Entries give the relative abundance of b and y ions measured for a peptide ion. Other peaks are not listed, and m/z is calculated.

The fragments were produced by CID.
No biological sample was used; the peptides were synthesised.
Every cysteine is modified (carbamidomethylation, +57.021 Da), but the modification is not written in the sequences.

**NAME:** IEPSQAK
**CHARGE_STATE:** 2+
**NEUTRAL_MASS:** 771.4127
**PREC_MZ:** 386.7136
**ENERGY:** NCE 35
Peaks
147.113 / 4 "y1+", 217.124 / 1 "y4++"
218.150 / 2 "y2+", 243.134 / 65 "b2+"
265.650 / 8 "y5++", 330.172 / 2 "y6++"
340.187 / 2 "b3+", 346.208 / 3 "y3+"
427.219 / 1 "b4+", 433.241 / 2 "y4+"
530.293 / 100 "y5+", 555.277 / 1 "b5+"
626.314 / 1 "b6+", 659.336 / 1 "y6+"

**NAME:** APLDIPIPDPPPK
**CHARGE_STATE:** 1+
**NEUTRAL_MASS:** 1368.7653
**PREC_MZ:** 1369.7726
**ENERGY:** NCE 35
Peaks
397.208 / 2 "b4+", 438.271 / 30 "y4+"
510.292 / 14 "b5+", 553.298 / 1 "y5+"
607.345 / 2 "b6+", 650.351 / 4 "y6+"
720.429 / 8 "b7+", 763.435 / 1 "y7+"
817.482 / 1 "b8+", 860.488 / 8 "y8+"
932.509 / 100 "b9+", 973.572 / 16 "y9+"
1029.562 / 1 "b10+", 1088.599 / 2 "y10+"
1126.614 / 1 "b11+", 1201.683 / 4 "y11+"
1223.667 / 1 "b12+", 1298.735 / 1 "y12+"

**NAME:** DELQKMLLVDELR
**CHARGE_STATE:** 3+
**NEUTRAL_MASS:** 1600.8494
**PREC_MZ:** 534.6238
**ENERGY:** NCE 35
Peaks
175.119 / 6 "y1+", 209.126 / 1 "y3++"
245.077 / 15 "b2+", 266.640 / 1 "y4++"
288.203 / 46 "y2+", 307.661 / 1 "b5++"
358.161 / 8 "b3+", 372.716 / 15 "y6++"
373.181 / 15 "b6++", 417.246 / 36 "y3+"
486.219 / 1 "b4+", 494.778 / 3 "y8++"
532.273 / 1 "y4+", 535.799 / 1 "b9++"
558.826 / 8 "y9++", 593.313 / 11 "b10++"
614.314 / 16 "b5+", 622.855 / 15 "y10++"
631.341 / 100 "y5+", 657.834 / 8 "b11++"
679.397 / 44 "y11++", 714.376 / 5 "b12++"
743.919 / 1 "y12++", 744.425 / 34 "y6+"
745.355 / 26 "b6+", 857.509 / 4 "y7+"
858.439 / 27 "b7+", 971.523 / 27 "b8+"
988.550 / 1 "y8+", 1070.591 / 1 "b9+"
1116.645 / 1 "y9+", 1185.618 / 1 "b10+"
1314.661 / 1 "b11+"

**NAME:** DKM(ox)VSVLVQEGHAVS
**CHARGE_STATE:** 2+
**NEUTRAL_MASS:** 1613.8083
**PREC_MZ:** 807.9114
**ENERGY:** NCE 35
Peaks
244.129 / 2 "b2+", 276.155 / 1 "y3+"
364.172 / 1 "y7++", 391.165 / 4 "b3+"
395.212 / 4 "b7++", 413.214 / 3 "y4+"
470.236 / 5 "y5+", 470.248 / 5 "y9++"
490.233 / 11 "b4+", 563.299 / 5 "y11++"
573.297 / 3 "b10++", 577.265 / 9 "b5+"
599.278 / 9 "y6+", 601.808 / 2 "b11++"
670.337 / 17 "b12++", 676.333 / 26 "b6+"
686.350 / 6 "y13++", 705.856 / 57 "b13++"
727.337 / 20 "y7+", 750.398 / 35 "y14++"
755.390 / 83 "b14++", 789.417 / 100 "b7+"
826.405 / 17 "y8+", 888.486 / 19 "b8+"
939.489 / 32 "y9+", 1016.544 / 10 "b9+"
1038.558 / 10 "y10+", 1125.590 / 23 "y11+"
1145.587 / 9 "b10+", 1202.609 / 2 "b11+"
1224.658 / 11 "y12+", 1339.667 / 1 "b12+"
1371.694 / 7 "y13+"